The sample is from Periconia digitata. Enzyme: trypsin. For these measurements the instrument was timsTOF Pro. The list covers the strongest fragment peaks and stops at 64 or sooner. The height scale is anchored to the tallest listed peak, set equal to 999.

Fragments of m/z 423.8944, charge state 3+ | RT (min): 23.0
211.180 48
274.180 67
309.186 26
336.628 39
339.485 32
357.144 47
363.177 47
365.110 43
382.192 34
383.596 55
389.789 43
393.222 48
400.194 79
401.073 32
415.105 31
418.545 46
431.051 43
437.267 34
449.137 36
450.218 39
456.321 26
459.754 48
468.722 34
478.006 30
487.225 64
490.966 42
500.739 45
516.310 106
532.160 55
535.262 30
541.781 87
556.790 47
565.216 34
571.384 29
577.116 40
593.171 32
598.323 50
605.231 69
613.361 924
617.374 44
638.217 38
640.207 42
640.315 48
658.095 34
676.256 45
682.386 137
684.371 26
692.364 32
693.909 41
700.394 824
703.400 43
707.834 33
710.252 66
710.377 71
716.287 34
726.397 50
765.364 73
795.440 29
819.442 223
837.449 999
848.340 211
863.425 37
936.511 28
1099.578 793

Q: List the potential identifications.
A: GLYVHSPIEVR
Probability correct: 90%
Close rivals: none found

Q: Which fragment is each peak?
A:
516.310	y4
613.361	y5
700.394	y6
837.449	y7
936.511	y8
1099.578	y9
682.386	y6-H2O
819.442	y7-H2O
459.754	y8-H2O^2+
541.781	y9-NH3^2+
598.323	y10-NH3^2+
400.194	int. YVH
487.225	int. YVHS